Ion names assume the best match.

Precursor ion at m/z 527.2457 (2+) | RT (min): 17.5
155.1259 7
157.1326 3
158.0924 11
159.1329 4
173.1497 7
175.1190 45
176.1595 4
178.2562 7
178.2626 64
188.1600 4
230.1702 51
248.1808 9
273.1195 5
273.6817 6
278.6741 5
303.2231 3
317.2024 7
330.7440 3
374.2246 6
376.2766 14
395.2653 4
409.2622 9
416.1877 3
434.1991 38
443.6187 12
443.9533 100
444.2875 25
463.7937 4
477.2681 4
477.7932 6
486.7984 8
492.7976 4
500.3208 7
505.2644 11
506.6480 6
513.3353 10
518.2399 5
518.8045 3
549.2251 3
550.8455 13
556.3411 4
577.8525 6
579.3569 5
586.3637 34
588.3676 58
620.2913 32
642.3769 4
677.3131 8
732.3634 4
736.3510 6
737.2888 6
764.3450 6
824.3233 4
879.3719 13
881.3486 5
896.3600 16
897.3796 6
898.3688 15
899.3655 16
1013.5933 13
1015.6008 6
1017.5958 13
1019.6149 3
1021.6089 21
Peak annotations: 158.0924 = y1-NH3, 175.1190 = y1, 230.1702 = tag ion, 273.1195 = y2-NH3, 317.2024 = b1, 374.2246 = b2, 416.1877 = y4-H2O, 434.1991 = y4, 477.2681 = a3, 505.2644 = b3, 518.2399 = p-H2O^2, 549.2251 = y5, 620.2913 = b4, 677.3131 = b5, 736.3510 = a6, 737.2888 = y7, 764.3450 = b6, 879.3719 = b7
Best match: [+229.1629]-SGMDGSDR
Estimated confidence: 99%
Monoisotopic mass: 1052.4760 Da
Mass error: +0.8 ppm
Intensity explained: 31%
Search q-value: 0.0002
Source protein: Low-density lipoprotein receptor-related protein 4 (Lrp4, A0A8C2MRA0)
Protein positions: 1195-1202
Order not shown by the fragments: none

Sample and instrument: The sample analysed here came from Cricetulus griseus. Recorded for this sample: tmt channels: CHO-K1-IgG cells, CHL-YN-IgG cells, lung tissue (triplicates); fraction: 12. Protease used: trypsin. Setup: Orbitrap Fusion Lumos, HCD.